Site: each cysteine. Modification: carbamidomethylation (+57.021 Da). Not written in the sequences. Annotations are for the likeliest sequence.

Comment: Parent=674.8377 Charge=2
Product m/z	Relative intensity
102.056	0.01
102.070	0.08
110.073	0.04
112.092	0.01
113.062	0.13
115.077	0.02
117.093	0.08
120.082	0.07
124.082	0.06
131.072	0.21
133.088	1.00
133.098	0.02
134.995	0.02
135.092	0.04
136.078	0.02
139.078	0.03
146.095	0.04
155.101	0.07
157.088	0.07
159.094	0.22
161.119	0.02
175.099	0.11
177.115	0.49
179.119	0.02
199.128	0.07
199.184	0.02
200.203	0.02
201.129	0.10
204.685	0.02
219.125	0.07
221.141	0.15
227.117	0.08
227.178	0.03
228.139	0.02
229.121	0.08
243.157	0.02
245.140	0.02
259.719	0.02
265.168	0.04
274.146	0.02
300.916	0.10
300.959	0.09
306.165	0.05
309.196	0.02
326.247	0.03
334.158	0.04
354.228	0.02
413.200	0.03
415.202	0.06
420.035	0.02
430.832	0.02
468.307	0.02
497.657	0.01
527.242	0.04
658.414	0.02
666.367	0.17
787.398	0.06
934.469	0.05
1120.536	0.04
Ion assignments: 102.06: imm. E, 110.07: imm. H, 120.08: imm. F, 159.09: imm. W, 227.12: y2, 229.12: b2, 413.20: y3, 415.20: b3, 527.24: y4, 787.40: y6, 934.47: y7
Putative peptide: VEWFIFNWHA
Match confidence: 99%
Mods: none; Precursor mass error: +15.4 ppm; Explained intensity: 16%; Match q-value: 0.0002; Source protein: DNA polymerase III subunit delta (BTBSAS_110020, A0A1D2KIY1); Protein's organism: Brochothrix thermosphacta; Order not fixed by the main ion series: V1-E2, I5-F6, H9-A10

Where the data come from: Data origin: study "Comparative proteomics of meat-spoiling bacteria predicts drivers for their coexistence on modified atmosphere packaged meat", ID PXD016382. The sample: material: bacterial cells; medium: meat simulation medium; time: exponential growth phase. Peptides were generated by digestion with trypsin. Data were collected with HCD fragmentation on Q Exactive HF-X.